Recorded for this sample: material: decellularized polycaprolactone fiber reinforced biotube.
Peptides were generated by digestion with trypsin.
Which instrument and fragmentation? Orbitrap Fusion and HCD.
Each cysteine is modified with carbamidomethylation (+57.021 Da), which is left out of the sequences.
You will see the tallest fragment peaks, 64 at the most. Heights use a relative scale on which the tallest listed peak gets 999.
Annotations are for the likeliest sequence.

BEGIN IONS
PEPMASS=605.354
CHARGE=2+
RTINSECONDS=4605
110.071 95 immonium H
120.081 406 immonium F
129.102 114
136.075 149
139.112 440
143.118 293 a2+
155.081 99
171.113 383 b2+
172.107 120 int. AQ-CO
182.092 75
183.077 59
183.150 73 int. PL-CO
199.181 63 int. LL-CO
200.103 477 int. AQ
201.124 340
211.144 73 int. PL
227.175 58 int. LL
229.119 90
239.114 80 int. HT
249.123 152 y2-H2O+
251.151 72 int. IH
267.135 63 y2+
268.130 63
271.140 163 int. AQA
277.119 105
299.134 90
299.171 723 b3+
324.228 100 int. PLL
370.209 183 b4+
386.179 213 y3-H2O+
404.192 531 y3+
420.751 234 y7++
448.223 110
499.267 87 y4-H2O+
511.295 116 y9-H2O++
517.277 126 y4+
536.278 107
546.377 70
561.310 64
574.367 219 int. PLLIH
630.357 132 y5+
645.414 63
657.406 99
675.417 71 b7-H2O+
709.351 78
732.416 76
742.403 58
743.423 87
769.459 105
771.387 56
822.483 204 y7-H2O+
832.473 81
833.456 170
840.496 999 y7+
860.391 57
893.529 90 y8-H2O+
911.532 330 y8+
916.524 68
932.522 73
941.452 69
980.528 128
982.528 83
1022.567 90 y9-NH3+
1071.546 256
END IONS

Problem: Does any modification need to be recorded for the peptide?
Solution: No, nothing to report.

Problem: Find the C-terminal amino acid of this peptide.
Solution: Phenylalanine (F).

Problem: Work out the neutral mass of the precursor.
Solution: Subtract 1.00728 from the m/z and multiply the result by 2: 1208.693 Da.

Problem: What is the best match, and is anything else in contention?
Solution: VAQAPLLIHTF
Posterior probability: 0.99

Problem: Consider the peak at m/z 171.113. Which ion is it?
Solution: The identity of the m/z 171.113 peak is b2+: the first 2 residues (VA), charge 1+.

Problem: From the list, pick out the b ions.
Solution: b2, b3 and b4.